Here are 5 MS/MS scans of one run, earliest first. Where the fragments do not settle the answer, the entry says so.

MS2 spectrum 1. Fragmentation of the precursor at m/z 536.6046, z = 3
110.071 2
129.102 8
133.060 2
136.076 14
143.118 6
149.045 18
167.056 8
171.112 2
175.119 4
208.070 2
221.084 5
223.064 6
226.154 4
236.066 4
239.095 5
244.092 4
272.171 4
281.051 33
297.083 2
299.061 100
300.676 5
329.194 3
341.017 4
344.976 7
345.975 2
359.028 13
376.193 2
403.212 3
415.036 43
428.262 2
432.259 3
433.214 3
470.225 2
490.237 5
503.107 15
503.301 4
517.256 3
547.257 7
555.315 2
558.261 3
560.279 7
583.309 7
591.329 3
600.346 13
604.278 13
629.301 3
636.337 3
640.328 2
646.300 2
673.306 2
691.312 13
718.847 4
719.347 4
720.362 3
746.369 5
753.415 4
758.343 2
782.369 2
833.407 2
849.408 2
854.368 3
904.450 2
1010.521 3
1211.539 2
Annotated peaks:
m/z 175.12: y1 +R
m/z 432.26: y4 +AVS
m/z 503.30: y5 +A
m/z 600.35: y6 +P
m/z 300.68: y6²⁺
m/z 1010.52: y10
m/z 244.09: b2 +DQ
m/z 782.37: b7
Putative peptide: DQEPKPSPEPAAVSR 0.90
Mods: none
Chemical formula: C68H110N20O25
Calculated mass: 1606.7951 Da
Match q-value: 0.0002
Residues whose order the peaks leave open: D1-Q2, E3-K5, P6-S7, P8-E9, A12-S14
Probable co-eluting peptide: AVPKEDIYSGGGGGGSR, charge 3, m/z 536.27; its peaks: b2 171.11, y4 376.19, y5 433.21, y6 490.24, y7 547.26, y8 604.28, b6 640.33, y9 691.31, b7 753.42

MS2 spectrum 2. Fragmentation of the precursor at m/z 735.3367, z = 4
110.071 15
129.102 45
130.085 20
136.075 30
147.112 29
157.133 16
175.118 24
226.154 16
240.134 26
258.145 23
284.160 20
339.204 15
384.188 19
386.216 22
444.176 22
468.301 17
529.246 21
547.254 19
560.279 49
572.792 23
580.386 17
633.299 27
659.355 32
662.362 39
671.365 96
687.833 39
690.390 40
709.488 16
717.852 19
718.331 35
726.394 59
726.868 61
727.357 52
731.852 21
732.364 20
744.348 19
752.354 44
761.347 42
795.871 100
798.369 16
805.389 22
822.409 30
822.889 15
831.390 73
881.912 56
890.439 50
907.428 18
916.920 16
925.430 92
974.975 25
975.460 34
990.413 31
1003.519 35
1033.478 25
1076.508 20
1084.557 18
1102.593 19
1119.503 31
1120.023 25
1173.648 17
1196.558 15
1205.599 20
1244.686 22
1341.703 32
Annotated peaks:
m/z 175.12: y1 +R
m/z 386.22: y3 +PN
m/z 572.79: y9²⁺
m/z 687.83: y11²⁺ +TE
m/z 752.35: y12²⁺ +E
m/z 795.87: y13²⁺ +S
m/z 831.39: y14²⁺ +A
m/z 881.91: y15²⁺ +T
m/z 925.43: y16²⁺ +S
m/z 974.98: y17²⁺ +V
m/z 1119.50: y20²⁺ +SSD
m/z 1196.56: y22²⁺ +GP
m/z 384.19: b5
m/z 547.25: b6 +Y
m/z 990.41: b11
m/z 822.89: y14-NH3²⁺
m/z 916.92: y16-NH3²⁺
m/z 529.25: b6-H2O
m/z 136.08: Y immonium
Putative peptide: TGGPAYGPSSDVSTASETESEKREEPNR 0.90
Mods: none
Chemical formula: C119H188N36O51
Calculated mass: 2937.3224 Da
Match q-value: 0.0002
Residues whose order the peaks leave open: T1-A5, G7-P8, S9-D11, T18-E19, S20-E25, P26-N27

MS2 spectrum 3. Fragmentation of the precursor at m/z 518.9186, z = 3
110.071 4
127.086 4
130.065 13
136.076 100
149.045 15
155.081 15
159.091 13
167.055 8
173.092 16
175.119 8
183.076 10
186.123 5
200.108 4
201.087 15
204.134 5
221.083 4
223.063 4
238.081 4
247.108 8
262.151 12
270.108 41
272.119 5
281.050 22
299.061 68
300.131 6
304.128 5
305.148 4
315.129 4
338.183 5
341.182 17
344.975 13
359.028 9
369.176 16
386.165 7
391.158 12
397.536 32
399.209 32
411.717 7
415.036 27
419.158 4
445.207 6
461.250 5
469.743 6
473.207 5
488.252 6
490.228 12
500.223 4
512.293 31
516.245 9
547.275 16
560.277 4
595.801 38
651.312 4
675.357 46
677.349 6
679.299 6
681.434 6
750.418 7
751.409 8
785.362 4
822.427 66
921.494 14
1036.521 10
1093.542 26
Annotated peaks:
m/z 175.12: y1 +R
m/z 262.15: y2 +S
m/z 595.80: y11²⁺
m/z 397.54: y11³⁺
m/z 677.35: y12²⁺ +Y
m/z 136.08: Y immonium
Putative peptide: SNYNLTVEVTDGSR 0.50

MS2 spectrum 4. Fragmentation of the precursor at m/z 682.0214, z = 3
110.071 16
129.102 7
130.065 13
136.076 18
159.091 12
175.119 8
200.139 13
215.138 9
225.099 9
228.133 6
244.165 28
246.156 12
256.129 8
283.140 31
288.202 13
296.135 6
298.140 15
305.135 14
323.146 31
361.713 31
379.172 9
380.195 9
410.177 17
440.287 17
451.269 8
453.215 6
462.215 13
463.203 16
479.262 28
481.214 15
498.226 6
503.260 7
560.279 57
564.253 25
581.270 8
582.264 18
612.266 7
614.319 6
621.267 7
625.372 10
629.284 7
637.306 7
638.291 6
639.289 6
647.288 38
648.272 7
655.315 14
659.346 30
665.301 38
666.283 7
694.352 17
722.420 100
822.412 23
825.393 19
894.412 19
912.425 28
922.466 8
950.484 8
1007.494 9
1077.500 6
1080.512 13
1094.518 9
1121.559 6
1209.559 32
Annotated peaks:
m/z 244.17: y2 +PK
m/z 440.29: y4 +PV
m/z 625.37: y6 +GQ
m/z 722.42: y7 +P
m/z 361.71: y7²⁺
m/z 228.13: b2 +NL
m/z 581.27: b5 +ESH
m/z 694.35: b6 +L
m/z 825.39: b7 +M
m/z 912.43: b8 +S
m/z 1080.51: b10 +PA
m/z 1209.56: b11 +E
m/z 129.10: y1-H2O
m/z 894.41: b8-H2O
m/z 200.14: a2
m/z 256.13: int. SPA
m/z 283.14: int. PGQ
m/z 298.14: int. PAE
m/z 380.20: int. PGQP
m/z 479.26: int. PGQPV
m/z 110.07: H immonium
Putative peptide: NLESHLMSPAEIPGQPVPK 0.99
Mods: none
Chemical formula: C90H146N24O28S
Calculated mass: 2043.0459 Da
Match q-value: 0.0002
Residues whose order the peaks leave open: N1-L2, E3-H5, P9-A10, G14-Q15, P16-V17, P18-K19

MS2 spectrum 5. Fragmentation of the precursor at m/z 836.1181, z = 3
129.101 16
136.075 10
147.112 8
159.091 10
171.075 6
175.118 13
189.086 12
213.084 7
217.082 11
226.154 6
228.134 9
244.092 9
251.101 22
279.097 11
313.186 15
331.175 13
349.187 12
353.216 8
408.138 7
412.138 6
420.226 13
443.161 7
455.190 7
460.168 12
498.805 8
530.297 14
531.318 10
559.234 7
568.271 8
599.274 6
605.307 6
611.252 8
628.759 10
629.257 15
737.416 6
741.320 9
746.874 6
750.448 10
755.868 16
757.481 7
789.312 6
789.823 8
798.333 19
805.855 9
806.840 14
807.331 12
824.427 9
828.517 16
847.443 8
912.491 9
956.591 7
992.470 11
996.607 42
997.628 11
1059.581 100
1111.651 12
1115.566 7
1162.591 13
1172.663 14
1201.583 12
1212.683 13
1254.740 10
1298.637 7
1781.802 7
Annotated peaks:
m/z 147.11: y1 +K
m/z 531.32: y5
m/z 757.48: y7 +LI
m/z 828.52: y8 +A
m/z 996.61: y10 +PA
m/z 498.81: y10²⁺
m/z 1111.65: y11 +D
m/z 1212.68: y12 +T
m/z 217.08: b2 +SE
m/z 460.17: b4 +QD
m/z 559.23: b5 +V
m/z 912.49: b8 +KPK
m/z 755.87: b14²⁺
m/z 129.10: y1-H2O
m/z 746.87: b14-H2O²⁺
m/z 1115.57: b22-NH3²⁺
m/z 189.09: a2
m/z 353.22: int. PAAL
Putative peptide: SEQDVKPKPVDATDPAALIAEALK 0.90
Mods: none
Chemical formula: C110H184N28O38
Calculated mass: 2505.3326 Da
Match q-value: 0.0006
Residues whose order the peaks leave open: S1-E2, Q3-D4, K6-K8, P9-A12, P15-A16, A20-L23

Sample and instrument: The protein sample was treated with trypsin for digestion. Acquisition: HCD on Orbitrap Fusion Lumos.